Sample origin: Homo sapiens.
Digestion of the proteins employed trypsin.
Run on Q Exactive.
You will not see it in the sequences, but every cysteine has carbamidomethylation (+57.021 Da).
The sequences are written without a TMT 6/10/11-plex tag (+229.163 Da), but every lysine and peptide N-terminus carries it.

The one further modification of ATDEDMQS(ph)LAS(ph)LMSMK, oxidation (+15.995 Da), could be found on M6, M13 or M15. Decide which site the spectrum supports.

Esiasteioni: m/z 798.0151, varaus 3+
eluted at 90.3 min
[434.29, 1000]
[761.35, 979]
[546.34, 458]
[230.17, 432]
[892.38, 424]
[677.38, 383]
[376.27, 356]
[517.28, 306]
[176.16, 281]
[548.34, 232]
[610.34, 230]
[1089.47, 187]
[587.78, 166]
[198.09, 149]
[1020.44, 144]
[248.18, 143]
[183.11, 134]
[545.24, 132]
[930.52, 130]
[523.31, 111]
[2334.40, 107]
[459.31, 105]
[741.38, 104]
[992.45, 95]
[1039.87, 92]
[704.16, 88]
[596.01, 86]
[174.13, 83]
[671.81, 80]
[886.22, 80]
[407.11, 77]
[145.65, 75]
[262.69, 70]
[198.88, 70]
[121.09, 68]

y2 at 523.31 and y3 at 610.34: consistent with M15, not with M13. ion(s): y3 at 610.34, b6 at 892.38 and b7 at 1020.44 | fits: M15 | does not fit: M6. Modification site M15, peptide ATDEDMQS(ph)LAS(ph)LMSM(ox)K.

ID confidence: very high, 99%
Fragment matches: [(230.17, "whole tag"), (376.27, "y1"), (459.31, "y2-CH4SO"), (517.28, "b3"), (523.31, "y2"), (546.34, "y3-CH4SO"), (610.34, "y3"), (677.38, "y4-CH4SO"), (741.38, "y4"), (761.35, "b5"), (892.38, "b6"), (992.45, "a7"), (1020.44, "b7"), (1089.47, "b8-H3PO4")]